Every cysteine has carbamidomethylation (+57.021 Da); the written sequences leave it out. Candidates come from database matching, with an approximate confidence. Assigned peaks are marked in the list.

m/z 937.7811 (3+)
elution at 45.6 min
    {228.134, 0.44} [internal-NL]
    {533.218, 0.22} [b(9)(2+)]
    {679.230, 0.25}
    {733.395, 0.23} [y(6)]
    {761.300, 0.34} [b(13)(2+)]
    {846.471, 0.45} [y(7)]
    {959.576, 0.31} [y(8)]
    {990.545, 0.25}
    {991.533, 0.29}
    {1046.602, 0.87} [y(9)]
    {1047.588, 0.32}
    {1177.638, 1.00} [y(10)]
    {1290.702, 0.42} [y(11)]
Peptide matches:
1) NQHNNDNNNNDNLIMSILNIDMIK: 90%
Formula: C114H187N37O42S2
Calculated monoisotopic mass: 2810.3076 Da
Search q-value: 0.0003
Observed mass: 2810.321 Da

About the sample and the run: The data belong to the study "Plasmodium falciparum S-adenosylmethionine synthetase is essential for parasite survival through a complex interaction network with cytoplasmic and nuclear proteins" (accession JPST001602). Recorded for this sample: organism: Plasmodium falciparum; strain: NF54; extract: streptavidin pull-down of biotinylated proteins; method: nanoLC-MS/MS Orbitrap Exploris 480 DDA positive mode. Enzymatic digestion was performed using trypsin. Peptide fragmentation: HCD.